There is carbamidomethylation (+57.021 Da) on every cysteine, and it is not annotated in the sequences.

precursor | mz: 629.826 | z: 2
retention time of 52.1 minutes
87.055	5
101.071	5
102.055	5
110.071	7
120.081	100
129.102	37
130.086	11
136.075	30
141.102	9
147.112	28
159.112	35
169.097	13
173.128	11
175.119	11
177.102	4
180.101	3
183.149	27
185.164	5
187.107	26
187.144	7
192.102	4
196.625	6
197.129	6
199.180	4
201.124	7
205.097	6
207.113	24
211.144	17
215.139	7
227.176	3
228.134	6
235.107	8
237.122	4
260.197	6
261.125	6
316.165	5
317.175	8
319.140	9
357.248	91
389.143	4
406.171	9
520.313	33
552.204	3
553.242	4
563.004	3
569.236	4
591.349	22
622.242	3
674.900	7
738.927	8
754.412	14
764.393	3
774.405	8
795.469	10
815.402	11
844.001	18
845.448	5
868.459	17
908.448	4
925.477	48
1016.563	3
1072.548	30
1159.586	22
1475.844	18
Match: VSFGNYAYPIK (very high)
Molecular formula: C61H87N13O16 | Theoretical neutral mass: 1257.6394 Da | Share of listed intensity explained: 75% | Species: Sordaria macrospora | Precursor neutral mass: 1257.637 Da
What each peak is:
y1 147.112
y2 260.197
y3 357.248
y4 520.313
y5 591.349
y6 754.412
y7 868.459
y8 925.477
y9 1072.548
y10 1159.586
b2 187.107
y1-H2O 129.102
y1-NH3 130.086
y8-NH3 908.448
b2-H2O 169.097
b3-H2O 316.165
a2 159.112
int FG-CO 177.102
int PI-CO 183.149
int FG 205.097
int SF-CO 207.113
int PI 211.144
int SF 235.107
int YP 261.125
int FGN 319.140
int SFGN 406.171
imm N 87.055
imm F 120.081
imm Y 136.075

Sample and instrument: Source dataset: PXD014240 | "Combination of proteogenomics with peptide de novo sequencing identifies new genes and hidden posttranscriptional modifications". Origin (species): Sordaria macrospora. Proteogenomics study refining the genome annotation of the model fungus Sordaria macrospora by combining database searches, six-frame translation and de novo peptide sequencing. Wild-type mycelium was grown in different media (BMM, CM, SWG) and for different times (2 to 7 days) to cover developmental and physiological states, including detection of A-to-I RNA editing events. Experimental condition: strain: R19027 (wild type); genotype: wild type; genome: PRJNA391581; material: mycelium; time: 7 days; medium: BMM liquid medium; method: trypsin digestion, pH 8. Proteolytic enzyme: trypsin.